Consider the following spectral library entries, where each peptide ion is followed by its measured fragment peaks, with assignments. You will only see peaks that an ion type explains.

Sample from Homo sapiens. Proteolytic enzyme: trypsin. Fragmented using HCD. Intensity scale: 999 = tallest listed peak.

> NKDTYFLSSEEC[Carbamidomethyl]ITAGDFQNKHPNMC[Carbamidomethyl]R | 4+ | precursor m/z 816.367
101.071(97) imm(Q);102.055(125) imm(E);110.072(85) imm(H);120.081(320) imm(F);129.066(75) int(AG)
133.043(130) imm(C(cam));136.076(294) imm(Y);175.119(114) y1;201.123(66) int(LS);212.103(67) int(PN)
217.082(108) int(DT);226.118(160) b2-NH3;243.147(94) b2;244.093(90) int(AGD);290.080(69) int(EC[Carbamidomethyl])
358.173(70) b3;622.283(146) b5;666.307(169) y10++;677.285(999) y5;752.332(277) y12++
769.353(199) b6;787.849(196) y13++;814.344(478) y6;829.864(82) y14-NH3++;838.374(496) y14++
880.406(79) b15++;882.437(147) b7;894.919(136) y15++;942.438(96) y7;969.468(70) b8
974.936(84) y16++;1039.453(82) y17++;1185.534(64) b10;1314.588(60) b11
P(correct): 99%